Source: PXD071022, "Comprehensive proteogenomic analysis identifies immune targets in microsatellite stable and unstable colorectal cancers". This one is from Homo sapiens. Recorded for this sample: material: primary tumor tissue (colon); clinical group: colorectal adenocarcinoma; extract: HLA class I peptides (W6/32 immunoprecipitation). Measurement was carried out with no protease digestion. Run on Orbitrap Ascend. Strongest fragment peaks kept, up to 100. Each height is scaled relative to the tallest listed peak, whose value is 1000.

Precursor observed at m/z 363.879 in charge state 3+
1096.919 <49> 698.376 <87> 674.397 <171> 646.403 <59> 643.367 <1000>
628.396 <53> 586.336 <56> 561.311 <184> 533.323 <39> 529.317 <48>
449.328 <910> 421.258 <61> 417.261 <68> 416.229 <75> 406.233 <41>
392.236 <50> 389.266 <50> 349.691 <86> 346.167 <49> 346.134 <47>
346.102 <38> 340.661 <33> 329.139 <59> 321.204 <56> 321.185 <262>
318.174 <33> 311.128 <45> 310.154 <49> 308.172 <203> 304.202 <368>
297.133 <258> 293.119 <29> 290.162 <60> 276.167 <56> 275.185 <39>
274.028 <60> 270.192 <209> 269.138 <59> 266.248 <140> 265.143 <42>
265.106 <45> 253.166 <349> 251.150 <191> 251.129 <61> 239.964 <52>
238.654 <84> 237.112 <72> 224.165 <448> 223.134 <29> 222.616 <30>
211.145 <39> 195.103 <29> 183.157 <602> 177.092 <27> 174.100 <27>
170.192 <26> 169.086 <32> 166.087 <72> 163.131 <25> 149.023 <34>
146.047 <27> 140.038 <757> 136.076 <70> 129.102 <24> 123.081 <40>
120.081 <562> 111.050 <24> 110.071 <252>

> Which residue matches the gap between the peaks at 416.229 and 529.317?
Gap 113.088: leucine or isoleucine (L/I), residue mass 113.084.

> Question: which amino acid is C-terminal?
Phenylalanine [F].

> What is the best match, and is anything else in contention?
  LRFSGLHLF (firm, 99%)

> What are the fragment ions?
| m/z | ion |
|---|---|
| 166.09 | y1 |
| 416.23 | y3 |
| 529.32 | y4 |
| 586.34 | y5 |
| 270.19 | b2 |
| 417.26 | b3 |
| 561.31 | b5 |
| 674.40 | b6 |
| 406.23 | b7^2 |
| 253.17 | b2-17 |
| 389.27 | a3 |
| 533.32 | a5 |
| 646.40 | a6 |
| 308.17 | GLH internal |
| 421.26 | GLHL internal |
| 110.07 | imm. H |
| 120.08 | imm. F |

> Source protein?
Chondroitin sulfate glucuronyltransferase (CHPF2, Q9P2E5), residues 709 to 717.